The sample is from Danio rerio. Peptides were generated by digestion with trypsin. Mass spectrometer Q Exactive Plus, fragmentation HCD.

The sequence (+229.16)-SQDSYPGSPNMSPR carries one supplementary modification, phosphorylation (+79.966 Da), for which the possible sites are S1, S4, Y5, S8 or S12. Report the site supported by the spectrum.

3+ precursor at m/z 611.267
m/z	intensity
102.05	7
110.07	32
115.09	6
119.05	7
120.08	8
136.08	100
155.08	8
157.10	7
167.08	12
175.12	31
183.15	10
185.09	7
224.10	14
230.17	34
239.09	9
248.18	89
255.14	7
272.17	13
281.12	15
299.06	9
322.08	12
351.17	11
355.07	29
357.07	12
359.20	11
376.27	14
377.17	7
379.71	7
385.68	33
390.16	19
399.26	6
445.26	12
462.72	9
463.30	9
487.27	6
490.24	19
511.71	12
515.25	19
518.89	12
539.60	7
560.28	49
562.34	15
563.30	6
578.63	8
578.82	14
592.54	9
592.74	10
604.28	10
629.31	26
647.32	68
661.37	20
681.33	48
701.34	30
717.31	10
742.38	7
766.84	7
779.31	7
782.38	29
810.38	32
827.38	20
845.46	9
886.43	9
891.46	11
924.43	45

For y9^2 at 511.71 and b5 at 810.38, S8 gives a match and placement on Y5 gives none. There is a fit between y9^2 at 511.71, b4 at 647.32 and b5 at 810.38 and S8, and none between y9^2 at 511.71, b4 at 647.32 and b5 at 810.38 and S4. The observation of y6^2 at 351.17, y4 at 490.24 and y6 at 701.34 is consistent with S8 and inconsistent with S12. The site of modification is S8; the peptide is (+229.16)-SQDSYPGS(+79.97)PNMSPR.

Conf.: 0.99
Fragment assignments: y1 at 175.12, y2 at 272.17, y3 at 359.20, y4 at 490.24, y5 at 604.28, y6 at 701.34, y6^2 at 351.17, y9^2 at 511.71, b2 at 445.26, b3 at 560.28, b4 at 647.32, b5 at 810.38, y2-NH3 at 255.14, y7-H3PO4^2 at 385.68, y8-H3PO4 at 827.38, y9-H3PO4 at 924.43, y9-H3PO4^2 at 462.72, b4-H2O at 629.31, a5 at 782.38, internal PG at 155.08, internal SP-CO at 157.10, internal SP-H2O at 167.08, internal SP at 185.09, internal PGS(+79.97) at 322.08, immonium Y at 136.08, tag ion at 230.17